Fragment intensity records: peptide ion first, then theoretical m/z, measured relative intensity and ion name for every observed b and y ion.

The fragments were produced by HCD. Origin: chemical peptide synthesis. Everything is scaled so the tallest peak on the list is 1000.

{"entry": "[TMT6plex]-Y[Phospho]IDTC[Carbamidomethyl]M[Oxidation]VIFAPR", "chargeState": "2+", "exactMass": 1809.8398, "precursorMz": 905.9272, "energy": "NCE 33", "mz": [175.119, 272.172, 343.209, 473.200, 490.277, 586.284, 603.361, 701.311, 702.430, 802.359, 962.389, 1110.543, 1321.577, 1468.646], "intensity": [500, 550, 370, 450, 310, 250, 260, 1000, 140, 110, 160, 320, 130, 270], "ann": ["y1", "y2", "y3", "b1", "y4", "b2", "y5", "b3", "y6", "b4", "b5", "y9", "b8", "b9"]}

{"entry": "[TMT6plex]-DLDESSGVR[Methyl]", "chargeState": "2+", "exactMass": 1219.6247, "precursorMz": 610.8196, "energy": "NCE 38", "mz": [189.135, 288.203, 345.197, 432.257, 458.281, 519.289, 573.308, 648.331, 702.351, 763.358, 789.383, 876.442, 933.436, 1032.505], "intensity": [1000, 50, 530, 60, 130, 270, 720, 620, 300, 130, 140, 420, 540, 150], "ann": ["y1", "y2", "b1", "y4", "b2", "y5", "b3", "y6", "b4", "y7", "b5", "y8", "b7", "b8"]}

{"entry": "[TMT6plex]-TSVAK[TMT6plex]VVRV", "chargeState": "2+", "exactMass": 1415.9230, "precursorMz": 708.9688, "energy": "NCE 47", "mz": [274.187, 331.218, 373.256, 418.250, 472.324, 473.310, 517.318, 522.845, 572.379, 588.355, 900.619, 999.688, 1143.750], "intensity": [330, 510, 350, 1000, 210, 500, 910, 220, 200, 540, 250, 140, 410], "ann": ["y2", "b1", "y3", "b2", "y4", "b5(2+)", "b3", "b6(2+)", "b7(2+)", "b4", "y6", "y7", "b7"]}

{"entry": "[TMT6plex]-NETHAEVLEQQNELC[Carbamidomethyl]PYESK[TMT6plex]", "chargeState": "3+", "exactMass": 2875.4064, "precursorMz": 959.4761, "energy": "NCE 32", "mz": [356.185, 376.276, 391.703, 426.737, 456.225, 463.308, 473.256, 505.759, 506.752, 562.301, 574.303, 592.350, 626.822, 690.852, 711.362, 754.881, 755.414, 782.399, 811.902, 852.466, 876.424, 911.442, 932.966, 1010.510, 1012.497, 1123.594, 1125.581, 1252.637, 1254.624, 1368.667, 1380.696], "intensity": [90, 390, 70, 70, 490, 220, 80, 410, 70, 190, 40, 130, 220, 220, 100, 200, 210, 110, 110, 1000, 460, 180, 80, 260, 400, 170, 190, 200, 70, 80, 80], "ann": ["b4(2+)", "y1", "b5(2+)", "y5(2+)", "b6(2+)", "y2", "b2", "b7(2+)", "y6(2+)", "b8(2+)", "b3", "y3", "b9(2+)", "b10(2+)", "b4", "b11(2+)", "y4", "b5", "b12(2+)", "y5", "b13(2+)", "b6", "b14(2+)", "b7", "y6", "b8", "y7", "b9", "y8", "y9", "b10"]}

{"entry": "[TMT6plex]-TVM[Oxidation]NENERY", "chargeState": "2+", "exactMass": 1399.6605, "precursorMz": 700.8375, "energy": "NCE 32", "mz": [331.218, 338.182, 430.286, 581.268, 610.301, 820.407, 824.353, 1063.493], "intensity": [1000, 1000, 667, 1000, 667, 667, 333, 667], "ann": ["b1", "y2", "b2", "y4", "b8(2+)", "b5", "y6", "b7"]}

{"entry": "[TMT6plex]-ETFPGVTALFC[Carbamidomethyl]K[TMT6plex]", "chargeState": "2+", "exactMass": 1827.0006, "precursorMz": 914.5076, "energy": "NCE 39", "mz": [359.213, 376.276, 460.260, 536.306, 607.329, 611.347, 683.375, 704.382, 761.403, 796.459, 860.472, 867.496, 961.519, 968.544, 1032.556, 1067.612, 1124.634, 1145.640, 1221.686, 1292.709, 1368.755, 1452.740, 1469.802], "intensity": [780, 370, 1000, 450, 680, 30, 390, 40, 180, 180, 120, 150, 80, 200, 100, 50, 70, 70, 370, 30, 40, 10, 40], "ann": ["b1", "y1", "b2", "y2", "b3", "y9(2+)", "y3", "b4", "b5", "y4", "b6", "y5", "b7", "y6", "b8", "y7", "y8", "b9", "y9", "b10", "y10", "b11", "y11"]}

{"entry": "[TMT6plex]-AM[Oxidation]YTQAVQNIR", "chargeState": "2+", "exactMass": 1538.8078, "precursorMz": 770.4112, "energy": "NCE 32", "mz": [175.119, 301.207, 828.469, 911.449, 929.516, 1010.518, 1092.580], "intensity": [667, 1000, 667, 333, 667, 333, 667], "ann": ["y1", "b1", "y7", "b6", "y8", "b7", "y9"]}

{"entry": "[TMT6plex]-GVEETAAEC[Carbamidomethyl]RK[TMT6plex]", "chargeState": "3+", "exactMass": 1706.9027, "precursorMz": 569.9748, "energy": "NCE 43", "mz": [266.692, 287.192, 346.707, 376.276, 386.260, 411.229, 446.747, 482.266, 515.303, 532.377, 532.790, 597.311, 644.345, 661.832, 666.824, 692.407, 711.366, 745.393, 816.430, 821.450, 887.467, 892.487, 963.524, 1016.510, 1064.572, 1176.540, 1322.657], "intensity": [70, 340, 1000, 800, 460, 40, 70, 100, 600, 30, 350, 190, 750, 200, 100, 90, 90, 540, 420, 50, 240, 80, 80, 150, 80, 40, 70], "ann": ["y2(2+)", "b1", "y3(2+)", "y1", "b2", "y4(2+)", "y5(2+)", "y6(2+)", "b3", "y2", "y7(2+)", "y8(2+)", "b4", "y9(2+)", "b10(2+)", "y3", "y10(2+)", "b5", "b6", "y4", "b7", "y5", "y6", "b8", "y7", "b9", "y9"]}

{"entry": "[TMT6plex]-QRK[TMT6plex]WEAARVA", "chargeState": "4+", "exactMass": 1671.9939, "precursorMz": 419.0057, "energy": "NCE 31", "mz": [396.241, 416.262, 487.299, 616.341], "intensity": [333, 333, 1000, 333], "ann": ["b5(3+)", "y4", "y5", "y6"]}

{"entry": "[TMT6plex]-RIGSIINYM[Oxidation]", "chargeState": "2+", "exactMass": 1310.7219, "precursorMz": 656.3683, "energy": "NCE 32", "mz": [166.053, 322.208, 329.117, 378.750, 386.271, 435.292, 443.159, 492.314, 556.377, 573.845, 643.409, 756.493, 869.577, 983.620, 1146.683], "intensity": [310, 40, 320, 90, 50, 210, 60, 1000, 20, 460, 70, 220, 280, 630, 90], "ann": ["y1", "b4(2+)", "y2", "b5(2+)", "b1", "b6(2+)", "y3", "b7(2+)", "b3", "b8(2+)", "b4", "b5", "b6", "b7", "b8"]}

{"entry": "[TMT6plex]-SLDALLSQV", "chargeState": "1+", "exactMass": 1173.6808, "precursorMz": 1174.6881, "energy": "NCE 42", "mz": [317.202, 430.286, 545.313, 616.350, 729.434, 842.518], "intensity": [200, 80, 1000, 380, 120, 20], "ann": ["b1", "b2", "b3", "b4", "b5", "b6"]}

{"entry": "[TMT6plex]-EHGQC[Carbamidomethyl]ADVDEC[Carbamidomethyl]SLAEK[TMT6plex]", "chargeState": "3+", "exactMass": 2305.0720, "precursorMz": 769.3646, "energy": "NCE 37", "mz": [248.639, 277.150, 341.180, 359.213, 376.276, 421.195, 456.713, 496.272, 505.318, 514.227, 553.293, 563.761, 576.355, 621.275, 681.352, 685.796, 689.440, 776.472, 813.371, 841.382, 912.419, 936.502, 1027.446, 1065.545, 1126.515, 1180.572, 1241.542, 1370.584], "intensity": [30, 10, 200, 120, 410, 270, 100, 190, 350, 1000, 140, 90, 640, 300, 250, 90, 220, 230, 40, 60, 50, 120, 260, 70, 70, 80, 70, 30], "ann": ["b2(2+)", "b3(2+)", "b4(2+)", "b1", "y1", "b5(2+)", "b6(2+)", "b2", "y2", "b7(2+)", "b3", "b8(2+)", "y3", "b9(2+)", "b4", "b10(2+)", "y4", "y5", "y12(2+)", "b5", "b6", "y6", "b7", "y7", "b8", "y8", "b9", "b10"]}

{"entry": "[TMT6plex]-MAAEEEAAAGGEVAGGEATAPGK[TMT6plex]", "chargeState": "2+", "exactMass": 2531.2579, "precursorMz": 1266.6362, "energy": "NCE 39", "mz": [361.211, 376.276, 432.248, 503.285, 530.350, 601.387, 632.328, 702.435, 761.370, 773.472, 890.413, 959.536, 961.450, 1016.557, 1032.487, 1087.594, 1103.524, 1160.546, 1346.610, 1445.678, 1500.786], "intensity": [170, 150, 160, 170, 1000, 250, 180, 110, 200, 110, 270, 40, 280, 110, 270, 70, 150, 50, 80, 40, 40], "ann": ["b1", "y1", "b2", "b3", "y3", "y4", "b4", "y5", "b5", "y6", "b6", "y8", "b7", "y9", "b8", "y10", "b9", "b10", "b12", "b13", "y15"]}

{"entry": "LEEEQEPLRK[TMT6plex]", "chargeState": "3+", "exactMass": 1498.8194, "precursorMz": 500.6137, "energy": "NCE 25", "mz": [243.134, 371.760, 372.177, 436.282, 500.311, 564.832, 629.354, 693.875], "intensity": [220, 70, 20, 50, 100, 160, 1000, 390], "ann": ["b2", "y4(2+)", "b3", "y5(2+)", "y6(2+)", "y7(2+)", "y8(2+)", "y9(2+)"]}